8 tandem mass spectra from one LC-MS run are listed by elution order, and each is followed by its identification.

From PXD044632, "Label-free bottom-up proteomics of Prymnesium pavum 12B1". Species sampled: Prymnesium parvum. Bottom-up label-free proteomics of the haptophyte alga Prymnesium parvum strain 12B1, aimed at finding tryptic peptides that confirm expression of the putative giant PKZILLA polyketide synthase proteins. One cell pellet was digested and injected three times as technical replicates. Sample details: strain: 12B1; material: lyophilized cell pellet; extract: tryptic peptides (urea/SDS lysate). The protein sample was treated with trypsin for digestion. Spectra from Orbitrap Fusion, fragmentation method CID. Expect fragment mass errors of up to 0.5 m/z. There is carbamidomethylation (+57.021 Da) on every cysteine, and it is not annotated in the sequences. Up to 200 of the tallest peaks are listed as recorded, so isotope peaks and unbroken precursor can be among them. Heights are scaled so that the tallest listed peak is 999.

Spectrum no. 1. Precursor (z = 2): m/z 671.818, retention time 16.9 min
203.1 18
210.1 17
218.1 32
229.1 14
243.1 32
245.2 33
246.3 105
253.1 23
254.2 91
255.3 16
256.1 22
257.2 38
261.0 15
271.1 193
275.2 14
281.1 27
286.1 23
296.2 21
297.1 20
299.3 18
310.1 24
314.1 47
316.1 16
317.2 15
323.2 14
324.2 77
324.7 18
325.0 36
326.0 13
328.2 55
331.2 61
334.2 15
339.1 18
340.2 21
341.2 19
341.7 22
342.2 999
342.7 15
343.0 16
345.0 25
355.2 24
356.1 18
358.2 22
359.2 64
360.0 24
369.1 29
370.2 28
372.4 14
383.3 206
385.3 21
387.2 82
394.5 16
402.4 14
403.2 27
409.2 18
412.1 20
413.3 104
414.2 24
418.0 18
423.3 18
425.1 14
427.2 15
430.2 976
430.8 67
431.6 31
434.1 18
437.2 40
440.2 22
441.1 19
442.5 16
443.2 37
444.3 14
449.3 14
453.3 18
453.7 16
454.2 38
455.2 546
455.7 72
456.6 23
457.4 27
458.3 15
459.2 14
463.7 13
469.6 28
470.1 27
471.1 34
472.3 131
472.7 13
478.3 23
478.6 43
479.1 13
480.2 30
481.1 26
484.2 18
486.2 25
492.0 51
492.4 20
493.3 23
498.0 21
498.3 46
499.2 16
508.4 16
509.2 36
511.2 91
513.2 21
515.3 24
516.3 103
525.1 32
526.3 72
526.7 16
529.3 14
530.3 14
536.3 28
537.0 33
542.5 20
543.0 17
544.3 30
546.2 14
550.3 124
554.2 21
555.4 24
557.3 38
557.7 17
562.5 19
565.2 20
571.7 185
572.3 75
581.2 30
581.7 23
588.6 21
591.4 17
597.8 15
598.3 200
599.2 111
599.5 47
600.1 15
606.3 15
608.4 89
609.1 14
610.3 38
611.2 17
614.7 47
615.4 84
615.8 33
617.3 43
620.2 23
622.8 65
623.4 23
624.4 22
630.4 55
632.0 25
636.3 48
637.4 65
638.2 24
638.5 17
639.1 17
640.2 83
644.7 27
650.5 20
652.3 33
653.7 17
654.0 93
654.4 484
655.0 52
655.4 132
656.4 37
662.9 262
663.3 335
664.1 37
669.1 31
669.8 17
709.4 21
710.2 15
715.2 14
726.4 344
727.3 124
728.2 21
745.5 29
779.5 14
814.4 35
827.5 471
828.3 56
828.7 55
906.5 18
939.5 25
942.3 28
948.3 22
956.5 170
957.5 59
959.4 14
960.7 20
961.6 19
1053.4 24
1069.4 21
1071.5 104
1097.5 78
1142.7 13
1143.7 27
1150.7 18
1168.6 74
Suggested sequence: LSADETGASQHAR
Confidence in the match: 99%
Lower-ranked matches: none in contention
Intensity explained: 27%
Source protein: Vps53 N-terminal domain-containing protein (AB1Y20_009447, A0AB34K1H0)
Location: 224-236
Protein's organism: Prymnesium parvum
Precursor neutral mass: 1341.621 Da
Annotation: 246.3 (y2), 383.3 (y3), 511.2 (y4), 598.3 (y5), 726.4 (y7), 827.5 (y8), 956.5 (y9), 1071.5 (y10), 571.7 (y11++), 615.4 (y12++), 387.2 (b4), 516.3 (b5), 617.3 (b6), 745.5 (b8), 1097.5 (b11), 1168.6 (b12), 493.3 (y4-H2O), 709.4 (y7-NH3), 939.5 (y9-NH3), 254.2 (b3-H2O), 369.1 (b4-H2O), 498.3 (b5-H2O), 814.4 (b9-H2O), 359.2 (a4), 662.9 (precursor-H2O++), 499.2 (b5-H2O iso1), 828.3 (y8 iso1), 957.5 (y9 iso1)

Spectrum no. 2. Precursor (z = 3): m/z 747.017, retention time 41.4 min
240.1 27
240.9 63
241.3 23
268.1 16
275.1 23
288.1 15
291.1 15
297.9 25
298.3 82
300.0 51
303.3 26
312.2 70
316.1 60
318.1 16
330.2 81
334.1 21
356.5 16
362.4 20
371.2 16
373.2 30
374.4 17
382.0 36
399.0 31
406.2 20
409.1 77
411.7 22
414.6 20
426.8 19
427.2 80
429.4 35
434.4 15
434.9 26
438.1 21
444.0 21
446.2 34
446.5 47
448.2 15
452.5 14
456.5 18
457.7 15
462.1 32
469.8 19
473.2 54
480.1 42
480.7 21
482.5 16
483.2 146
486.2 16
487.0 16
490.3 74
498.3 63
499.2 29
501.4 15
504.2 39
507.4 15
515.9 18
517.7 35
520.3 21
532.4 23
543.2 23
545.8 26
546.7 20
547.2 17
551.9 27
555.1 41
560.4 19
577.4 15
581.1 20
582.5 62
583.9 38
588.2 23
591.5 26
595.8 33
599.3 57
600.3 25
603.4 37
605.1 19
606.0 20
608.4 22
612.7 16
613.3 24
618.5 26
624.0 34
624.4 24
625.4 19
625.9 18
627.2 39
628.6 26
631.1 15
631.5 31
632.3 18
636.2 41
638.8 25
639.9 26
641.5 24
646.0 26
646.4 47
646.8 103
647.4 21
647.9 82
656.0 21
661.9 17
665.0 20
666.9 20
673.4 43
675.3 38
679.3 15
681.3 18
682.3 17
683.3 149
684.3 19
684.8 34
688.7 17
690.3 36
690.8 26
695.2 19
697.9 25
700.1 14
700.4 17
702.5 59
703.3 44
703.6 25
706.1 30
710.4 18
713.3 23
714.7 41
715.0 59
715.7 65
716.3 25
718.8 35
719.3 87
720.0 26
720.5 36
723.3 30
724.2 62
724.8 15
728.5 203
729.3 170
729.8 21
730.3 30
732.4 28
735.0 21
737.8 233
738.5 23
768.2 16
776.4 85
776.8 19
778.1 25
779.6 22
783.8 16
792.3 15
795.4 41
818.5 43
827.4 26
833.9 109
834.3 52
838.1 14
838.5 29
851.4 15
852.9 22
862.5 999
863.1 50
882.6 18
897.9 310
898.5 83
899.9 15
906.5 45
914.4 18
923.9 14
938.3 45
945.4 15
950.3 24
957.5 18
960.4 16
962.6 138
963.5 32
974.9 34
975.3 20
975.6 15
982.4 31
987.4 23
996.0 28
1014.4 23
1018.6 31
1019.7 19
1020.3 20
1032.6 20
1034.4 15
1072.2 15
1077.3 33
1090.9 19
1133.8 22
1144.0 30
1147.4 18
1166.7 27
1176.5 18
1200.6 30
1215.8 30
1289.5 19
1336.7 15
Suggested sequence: EGEEAGDDAAQAAGPKPQLQEK
Confidence in the match: 99%
Lower-ranked matches: none in contention
Intensity explained: 26%
Source protein: ubiquitinyl hydrolase 1 (AB1Y20_007714, A0AB34IVU8)
Location: 284-305
Protein's organism: Prymnesium parvum
Precursor neutral mass: 2238.029 Da
Annotation: 1166.7 (y11), 683.3 (y13++), 719.3 (y14++), 776.4 (y15++), 833.9 (y16++), 862.5 (y17++), 897.9 (y18++), 962.6 (y19++), 316.1 (b3), 298.3 (b3-H2O), 427.2 (b4-H2O)

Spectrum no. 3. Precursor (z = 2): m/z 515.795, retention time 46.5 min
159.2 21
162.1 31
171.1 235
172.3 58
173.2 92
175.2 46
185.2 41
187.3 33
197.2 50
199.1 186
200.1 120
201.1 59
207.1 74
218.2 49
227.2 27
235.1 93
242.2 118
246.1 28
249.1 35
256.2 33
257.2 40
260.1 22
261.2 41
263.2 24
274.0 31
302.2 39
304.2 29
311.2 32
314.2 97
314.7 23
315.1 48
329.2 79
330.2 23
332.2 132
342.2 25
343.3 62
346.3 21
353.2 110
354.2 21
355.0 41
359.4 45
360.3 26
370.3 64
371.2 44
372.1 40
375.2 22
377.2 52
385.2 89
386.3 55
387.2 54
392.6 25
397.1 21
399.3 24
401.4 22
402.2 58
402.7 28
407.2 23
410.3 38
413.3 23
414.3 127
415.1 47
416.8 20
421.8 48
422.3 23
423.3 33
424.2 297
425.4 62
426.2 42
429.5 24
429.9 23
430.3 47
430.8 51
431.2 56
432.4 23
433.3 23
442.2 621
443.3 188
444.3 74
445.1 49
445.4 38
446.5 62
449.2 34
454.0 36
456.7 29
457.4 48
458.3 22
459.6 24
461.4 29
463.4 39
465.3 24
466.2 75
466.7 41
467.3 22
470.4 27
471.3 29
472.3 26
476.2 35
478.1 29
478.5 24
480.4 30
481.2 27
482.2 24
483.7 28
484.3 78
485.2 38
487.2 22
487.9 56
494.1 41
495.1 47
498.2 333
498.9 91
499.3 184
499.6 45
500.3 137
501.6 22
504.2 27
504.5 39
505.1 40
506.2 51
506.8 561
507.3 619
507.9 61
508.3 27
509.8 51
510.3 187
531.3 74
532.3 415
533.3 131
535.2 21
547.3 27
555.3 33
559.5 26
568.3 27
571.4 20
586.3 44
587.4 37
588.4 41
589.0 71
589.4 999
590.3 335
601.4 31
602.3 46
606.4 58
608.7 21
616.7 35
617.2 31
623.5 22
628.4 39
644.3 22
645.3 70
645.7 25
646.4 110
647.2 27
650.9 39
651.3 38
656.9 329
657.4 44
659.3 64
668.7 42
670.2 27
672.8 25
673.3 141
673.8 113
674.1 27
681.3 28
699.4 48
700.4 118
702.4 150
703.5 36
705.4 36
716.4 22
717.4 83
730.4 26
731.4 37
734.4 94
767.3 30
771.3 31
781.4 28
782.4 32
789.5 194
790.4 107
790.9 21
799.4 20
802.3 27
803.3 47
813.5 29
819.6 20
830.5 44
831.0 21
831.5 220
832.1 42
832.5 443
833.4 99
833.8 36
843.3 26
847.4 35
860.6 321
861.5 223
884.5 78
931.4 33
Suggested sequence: VAASLGSLNAK
Confidence in the match: 99%
Lower-ranked matches: none in contention
Intensity explained: 38%
Source protein: Uncharacterized protein (AB1Y20_020914, A0AB34JKK8)
Location: 287-297
Protein's organism: Prymnesium parvum
Precursor neutral mass: 1029.575 Da
Annotation: 218.2 (y2), 332.2 (y3), 532.3 (y5), 589.4 (y6), 702.4 (y7), 789.5 (y8), 860.6 (y9), 171.1 (b2), 242.2 (b3), 329.2 (b4), 442.2 (b5), 586.3 (b7), 699.4 (b8), 813.5 (b9), 884.5 (b10), 314.2 (y3-H2O), 311.2 (b4-H2O), 424.2 (b5-H2O), 414.3 (a5), 506.8 (precursor-H2O++), 425.4 (b5-H2O iso1), 443.3 (b5 iso1), 533.3 (y5 iso1), 590.3 (y6 iso1), 703.5 (y7 iso1), 790.4 (y8 iso1), 861.5 (y9 iso1)

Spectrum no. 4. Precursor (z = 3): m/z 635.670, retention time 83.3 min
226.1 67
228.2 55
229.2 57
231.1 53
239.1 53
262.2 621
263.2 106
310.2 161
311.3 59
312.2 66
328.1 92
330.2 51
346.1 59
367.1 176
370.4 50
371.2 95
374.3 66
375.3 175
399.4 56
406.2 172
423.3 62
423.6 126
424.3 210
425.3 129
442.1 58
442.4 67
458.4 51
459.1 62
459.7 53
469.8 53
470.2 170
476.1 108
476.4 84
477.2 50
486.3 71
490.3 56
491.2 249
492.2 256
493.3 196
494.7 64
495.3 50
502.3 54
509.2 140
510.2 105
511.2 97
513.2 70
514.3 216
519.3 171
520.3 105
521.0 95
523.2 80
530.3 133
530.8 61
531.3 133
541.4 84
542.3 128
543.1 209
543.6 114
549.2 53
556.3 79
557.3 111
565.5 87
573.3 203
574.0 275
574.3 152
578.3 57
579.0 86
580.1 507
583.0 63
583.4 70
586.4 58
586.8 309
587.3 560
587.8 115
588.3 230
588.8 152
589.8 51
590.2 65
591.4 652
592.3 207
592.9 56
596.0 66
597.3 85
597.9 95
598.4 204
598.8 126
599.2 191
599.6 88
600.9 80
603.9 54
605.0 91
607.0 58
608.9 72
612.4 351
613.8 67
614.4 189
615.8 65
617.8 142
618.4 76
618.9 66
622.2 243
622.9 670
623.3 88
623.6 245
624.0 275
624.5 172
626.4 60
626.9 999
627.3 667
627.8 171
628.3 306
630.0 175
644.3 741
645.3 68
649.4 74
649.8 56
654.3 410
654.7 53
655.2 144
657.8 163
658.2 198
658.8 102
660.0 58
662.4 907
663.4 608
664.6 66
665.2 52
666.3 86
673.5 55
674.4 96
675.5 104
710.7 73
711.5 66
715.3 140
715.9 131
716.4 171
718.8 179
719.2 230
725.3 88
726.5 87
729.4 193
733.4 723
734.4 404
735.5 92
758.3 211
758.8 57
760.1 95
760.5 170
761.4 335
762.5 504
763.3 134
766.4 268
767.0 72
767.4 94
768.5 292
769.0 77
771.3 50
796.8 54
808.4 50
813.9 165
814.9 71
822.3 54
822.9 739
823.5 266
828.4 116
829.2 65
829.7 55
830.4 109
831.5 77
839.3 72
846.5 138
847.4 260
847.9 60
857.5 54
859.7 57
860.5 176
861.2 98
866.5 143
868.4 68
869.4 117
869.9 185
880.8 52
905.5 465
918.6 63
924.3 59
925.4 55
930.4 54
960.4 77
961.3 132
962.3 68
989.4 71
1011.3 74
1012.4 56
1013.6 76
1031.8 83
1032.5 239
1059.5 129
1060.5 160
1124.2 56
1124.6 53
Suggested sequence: LYNKPDSAVALAADTLSR
Confidence in the match: 99%
Lower-ranked matches: none in contention
Intensity explained: 18%
Source protein: Bromo domain-containing protein (AB1Y20_007662, A0AB34IVN7)
Location: 385-402
Protein's organism: Prymnesium parvum
Precursor neutral mass: 1903.988 Da
Annotation: 262.2 (y2), 375.3 (y3), 476.4 (y4), 591.4 (y5), 662.4 (y6), 733.4 (y7), 846.5 (y8), 519.3 (b4), 1059.5 (b10), 530.3 (b10++), 587.3 (b11++), 822.9 (b16++), 592.3 (y5 iso1), 734.4 (y7 iso1)

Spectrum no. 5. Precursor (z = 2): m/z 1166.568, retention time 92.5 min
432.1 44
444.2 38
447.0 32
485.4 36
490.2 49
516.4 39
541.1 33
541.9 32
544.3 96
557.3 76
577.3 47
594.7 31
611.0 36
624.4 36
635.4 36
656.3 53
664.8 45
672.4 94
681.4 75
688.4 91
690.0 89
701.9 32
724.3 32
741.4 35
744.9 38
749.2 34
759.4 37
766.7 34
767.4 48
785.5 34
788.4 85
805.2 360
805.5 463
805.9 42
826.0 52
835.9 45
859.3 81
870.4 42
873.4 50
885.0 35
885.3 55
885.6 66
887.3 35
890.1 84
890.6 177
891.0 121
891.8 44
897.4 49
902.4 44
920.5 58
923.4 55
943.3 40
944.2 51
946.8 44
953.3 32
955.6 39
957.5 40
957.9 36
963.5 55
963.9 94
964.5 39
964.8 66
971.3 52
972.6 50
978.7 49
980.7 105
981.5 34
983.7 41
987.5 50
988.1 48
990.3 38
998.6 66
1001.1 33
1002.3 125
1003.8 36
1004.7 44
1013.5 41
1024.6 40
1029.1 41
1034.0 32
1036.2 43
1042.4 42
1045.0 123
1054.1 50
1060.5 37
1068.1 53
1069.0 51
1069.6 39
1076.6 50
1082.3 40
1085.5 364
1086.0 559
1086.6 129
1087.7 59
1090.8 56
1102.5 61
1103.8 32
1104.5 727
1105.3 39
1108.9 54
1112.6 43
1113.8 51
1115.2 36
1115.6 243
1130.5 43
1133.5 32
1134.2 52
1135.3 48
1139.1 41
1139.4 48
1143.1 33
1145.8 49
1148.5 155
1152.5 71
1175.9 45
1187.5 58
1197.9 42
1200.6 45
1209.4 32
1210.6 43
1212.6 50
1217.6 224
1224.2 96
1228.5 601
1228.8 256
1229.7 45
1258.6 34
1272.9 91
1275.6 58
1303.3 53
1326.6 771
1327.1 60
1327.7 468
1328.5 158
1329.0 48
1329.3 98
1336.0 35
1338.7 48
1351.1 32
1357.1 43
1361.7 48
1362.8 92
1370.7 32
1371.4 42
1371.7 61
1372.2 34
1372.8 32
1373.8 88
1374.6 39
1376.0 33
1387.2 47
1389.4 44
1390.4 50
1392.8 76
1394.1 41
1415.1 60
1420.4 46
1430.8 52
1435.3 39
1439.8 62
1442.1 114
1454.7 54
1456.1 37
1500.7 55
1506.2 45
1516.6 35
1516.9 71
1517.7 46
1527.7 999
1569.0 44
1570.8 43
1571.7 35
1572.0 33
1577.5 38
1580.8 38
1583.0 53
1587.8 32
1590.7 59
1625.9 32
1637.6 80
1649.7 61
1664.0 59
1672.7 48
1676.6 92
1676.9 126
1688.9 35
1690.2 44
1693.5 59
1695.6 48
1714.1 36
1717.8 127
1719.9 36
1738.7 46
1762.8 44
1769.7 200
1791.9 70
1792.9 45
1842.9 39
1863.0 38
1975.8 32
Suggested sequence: KVEIADCGEILPSDPAFLDKD
Confidence in the match: 99%
Lower-ranked matches: none in contention
Intensity explained: 24%
Source protein: Peptidyl-prolyl cis-trans isomerase (AB1Y20_021409, A0AB34JLF8)
Location: 230-250
Protein's organism: Prymnesium parvum
Precursor neutral mass: 2331.121 Da
Annotation: 805.5 (y7), 920.5 (y8), 1104.5 (y10), 1217.6 (y11), 1676.9 (y15), 1791.9 (y16), 873.4 (b8), 1002.3 (b9), 1115.6 (b10), 1228.5 (b11), 1527.7 (b14), 1842.9 (b17), 1210.6 (b11-H2O), 788.4 (a7 or y7-NH3), 1792.9 (y16 iso1)

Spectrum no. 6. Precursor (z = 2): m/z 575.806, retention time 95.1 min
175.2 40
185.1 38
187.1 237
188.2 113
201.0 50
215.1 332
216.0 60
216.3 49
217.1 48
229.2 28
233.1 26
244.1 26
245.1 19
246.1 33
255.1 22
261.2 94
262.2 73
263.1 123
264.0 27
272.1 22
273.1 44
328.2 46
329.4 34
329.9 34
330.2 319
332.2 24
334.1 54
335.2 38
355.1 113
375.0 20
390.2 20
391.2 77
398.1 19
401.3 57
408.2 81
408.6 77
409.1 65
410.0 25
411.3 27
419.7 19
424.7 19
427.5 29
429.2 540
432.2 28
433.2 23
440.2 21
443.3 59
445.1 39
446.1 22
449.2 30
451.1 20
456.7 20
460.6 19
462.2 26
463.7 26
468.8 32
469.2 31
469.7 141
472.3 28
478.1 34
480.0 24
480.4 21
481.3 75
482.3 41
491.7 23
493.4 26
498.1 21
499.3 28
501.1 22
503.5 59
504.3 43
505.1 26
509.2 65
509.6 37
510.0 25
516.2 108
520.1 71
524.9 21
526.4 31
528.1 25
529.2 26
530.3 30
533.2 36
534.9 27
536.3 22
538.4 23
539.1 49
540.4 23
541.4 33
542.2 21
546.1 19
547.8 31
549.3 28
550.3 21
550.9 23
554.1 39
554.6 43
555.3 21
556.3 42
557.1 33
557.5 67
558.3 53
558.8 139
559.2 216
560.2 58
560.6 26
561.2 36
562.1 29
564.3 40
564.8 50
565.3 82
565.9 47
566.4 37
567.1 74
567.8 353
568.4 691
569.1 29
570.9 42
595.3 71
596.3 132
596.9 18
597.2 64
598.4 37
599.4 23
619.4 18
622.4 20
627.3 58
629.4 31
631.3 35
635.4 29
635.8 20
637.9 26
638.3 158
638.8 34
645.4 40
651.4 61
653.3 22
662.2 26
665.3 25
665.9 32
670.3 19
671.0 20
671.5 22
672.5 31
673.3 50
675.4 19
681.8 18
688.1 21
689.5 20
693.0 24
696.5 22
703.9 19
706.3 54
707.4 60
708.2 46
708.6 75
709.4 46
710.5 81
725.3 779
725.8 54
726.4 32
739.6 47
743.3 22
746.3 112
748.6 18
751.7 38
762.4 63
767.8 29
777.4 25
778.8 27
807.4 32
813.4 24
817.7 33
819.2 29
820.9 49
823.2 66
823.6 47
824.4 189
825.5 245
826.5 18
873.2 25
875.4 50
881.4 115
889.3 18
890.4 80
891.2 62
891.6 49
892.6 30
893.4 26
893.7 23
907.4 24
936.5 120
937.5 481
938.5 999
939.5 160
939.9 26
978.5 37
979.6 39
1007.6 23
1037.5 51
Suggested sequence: TIIDLDAFSR
Confidence in the match: 90%
Lower-ranked matches: none in contention
Intensity explained: 10%
Source protein: Calmodulin (AB1Y20_018099, A0AB34JND5)
Location: 958-967
Protein's organism: Prymnesium parvum
Precursor neutral mass: 1149.597 Da
Annotation: 175.2 (y1), 355.1 (y6++), 936.5 (y8), 215.1 (b2), 328.2 (b3), 443.3 (b4), 556.3 (b5), 187.1 (a2), 567.8 (precursor-NH3++)

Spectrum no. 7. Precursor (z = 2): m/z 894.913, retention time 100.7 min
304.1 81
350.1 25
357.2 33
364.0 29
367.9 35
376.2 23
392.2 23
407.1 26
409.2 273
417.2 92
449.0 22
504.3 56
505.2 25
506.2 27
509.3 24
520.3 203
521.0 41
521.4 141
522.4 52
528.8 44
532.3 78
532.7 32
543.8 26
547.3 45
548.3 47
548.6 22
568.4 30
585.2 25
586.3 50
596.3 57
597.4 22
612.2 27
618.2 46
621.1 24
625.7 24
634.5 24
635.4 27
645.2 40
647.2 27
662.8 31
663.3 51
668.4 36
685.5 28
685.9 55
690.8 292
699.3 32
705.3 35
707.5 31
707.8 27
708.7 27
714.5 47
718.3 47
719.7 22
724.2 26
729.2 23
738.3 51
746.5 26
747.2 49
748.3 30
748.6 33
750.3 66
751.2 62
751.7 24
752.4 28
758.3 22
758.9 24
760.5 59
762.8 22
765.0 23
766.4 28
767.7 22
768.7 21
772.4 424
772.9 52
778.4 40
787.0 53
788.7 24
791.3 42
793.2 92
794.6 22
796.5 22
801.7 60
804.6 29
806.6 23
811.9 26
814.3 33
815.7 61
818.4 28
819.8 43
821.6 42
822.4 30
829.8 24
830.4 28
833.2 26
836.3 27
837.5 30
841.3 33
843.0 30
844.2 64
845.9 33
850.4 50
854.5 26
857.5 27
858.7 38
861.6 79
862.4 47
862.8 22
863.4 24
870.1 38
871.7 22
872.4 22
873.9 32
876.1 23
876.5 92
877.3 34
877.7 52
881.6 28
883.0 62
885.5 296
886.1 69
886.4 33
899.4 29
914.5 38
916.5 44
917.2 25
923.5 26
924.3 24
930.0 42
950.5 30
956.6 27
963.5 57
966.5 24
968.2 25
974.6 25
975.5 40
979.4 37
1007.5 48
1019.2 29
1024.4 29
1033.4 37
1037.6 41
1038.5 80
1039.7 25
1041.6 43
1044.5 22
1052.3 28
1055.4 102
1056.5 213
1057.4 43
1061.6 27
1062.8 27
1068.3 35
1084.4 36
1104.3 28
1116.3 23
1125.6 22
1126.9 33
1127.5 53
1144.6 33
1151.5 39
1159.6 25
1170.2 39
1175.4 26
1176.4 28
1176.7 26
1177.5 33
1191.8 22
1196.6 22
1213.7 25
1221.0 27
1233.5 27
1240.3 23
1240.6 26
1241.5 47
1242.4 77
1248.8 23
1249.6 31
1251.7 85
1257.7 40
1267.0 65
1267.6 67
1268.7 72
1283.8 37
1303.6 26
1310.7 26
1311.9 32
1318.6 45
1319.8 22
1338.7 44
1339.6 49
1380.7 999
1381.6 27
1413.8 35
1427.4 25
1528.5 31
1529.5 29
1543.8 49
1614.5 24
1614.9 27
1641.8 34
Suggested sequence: NMYPTM[Oxidation]YNLLDIER
Confidence in the match: 98%
Lower-ranked matches: none in contention
Intensity explained: 25%
Source protein: Acetyl-CoA carboxylase (AB1Y20_014521, A0AB34IBJ9)
Location: 1260-1273
Protein's organism: Prymnesium parvum
Precursor neutral mass: 1787.811 Da
Annotation: 304.1 (y2), 417.2 (y3), 532.3 (y4), 1380.7 (y11), 690.8 (y11++), 1543.8 (y12), 772.4 (y12++), 409.2 (b3), 506.2 (b4), 1144.6 (b9), 854.5 (y7-H2O), 392.2 (b3-NH3), 899.4 (b7-H2O), 1127.5 (b9-NH3), 1381.6 (y11 iso1)

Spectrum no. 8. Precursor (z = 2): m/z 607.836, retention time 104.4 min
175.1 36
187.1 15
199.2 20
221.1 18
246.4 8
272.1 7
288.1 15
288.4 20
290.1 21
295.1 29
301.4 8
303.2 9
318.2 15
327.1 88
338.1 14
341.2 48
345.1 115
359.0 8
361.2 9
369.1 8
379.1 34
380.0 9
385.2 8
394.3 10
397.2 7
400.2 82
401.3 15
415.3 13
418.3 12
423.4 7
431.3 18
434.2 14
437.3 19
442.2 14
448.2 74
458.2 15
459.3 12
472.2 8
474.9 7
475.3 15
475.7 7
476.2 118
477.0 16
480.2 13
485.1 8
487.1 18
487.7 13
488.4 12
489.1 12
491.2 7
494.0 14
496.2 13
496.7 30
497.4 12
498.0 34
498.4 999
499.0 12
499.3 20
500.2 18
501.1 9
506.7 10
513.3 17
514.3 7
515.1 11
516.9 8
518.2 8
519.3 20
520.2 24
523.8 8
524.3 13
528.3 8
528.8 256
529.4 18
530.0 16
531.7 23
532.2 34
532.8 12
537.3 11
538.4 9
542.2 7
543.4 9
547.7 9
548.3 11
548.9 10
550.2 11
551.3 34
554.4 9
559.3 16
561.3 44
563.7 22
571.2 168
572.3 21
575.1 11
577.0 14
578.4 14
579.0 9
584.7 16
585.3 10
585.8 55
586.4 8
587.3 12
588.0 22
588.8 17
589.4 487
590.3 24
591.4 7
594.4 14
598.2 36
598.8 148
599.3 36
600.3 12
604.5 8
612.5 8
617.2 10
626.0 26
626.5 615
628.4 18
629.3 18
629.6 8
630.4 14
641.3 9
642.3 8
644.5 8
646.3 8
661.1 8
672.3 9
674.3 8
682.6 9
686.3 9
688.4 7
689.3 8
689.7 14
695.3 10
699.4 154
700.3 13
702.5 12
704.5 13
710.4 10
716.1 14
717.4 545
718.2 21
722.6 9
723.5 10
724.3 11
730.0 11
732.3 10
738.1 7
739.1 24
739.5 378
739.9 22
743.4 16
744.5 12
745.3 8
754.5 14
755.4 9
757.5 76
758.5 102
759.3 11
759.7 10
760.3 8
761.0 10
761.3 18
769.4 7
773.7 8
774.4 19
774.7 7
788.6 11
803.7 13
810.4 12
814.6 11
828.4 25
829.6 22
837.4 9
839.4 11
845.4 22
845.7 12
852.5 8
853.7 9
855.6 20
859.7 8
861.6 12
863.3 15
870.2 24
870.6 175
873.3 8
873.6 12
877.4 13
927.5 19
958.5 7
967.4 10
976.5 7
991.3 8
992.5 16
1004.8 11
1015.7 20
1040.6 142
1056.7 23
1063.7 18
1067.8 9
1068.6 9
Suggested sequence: ASWMLQPLLR
Confidence in the match: 99%
Lower-ranked matches: none in contention
Intensity explained: 64%
Source protein: Uncharacterized protein (AB1Y20_000979, A0AB34KA42)
Location: 142-151
Protein's organism: Prymnesium parvum
Precursor neutral mass: 1213.657 Da
Annotation: 175.1 (y1), 498.4 (y4), 626.5 (y5), 739.5 (y6), 870.6 (y7), 1056.7 (y8), 528.8 (y8++), 345.1 (b3), 476.2 (b4), 589.4 (b5), 717.4 (b6), 1040.6 (b9), 327.1 (b3-H2O), 571.2 (b5-H2O), 699.4 (b6-H2O), 448.2 (a4), 561.3 (a5), 598.8 (precursor-H2O++), 572.3 (b5-H2O iso1), 590.3 (b5 iso1), 700.3 (b6-H2O iso1), 718.2 (b6 iso1)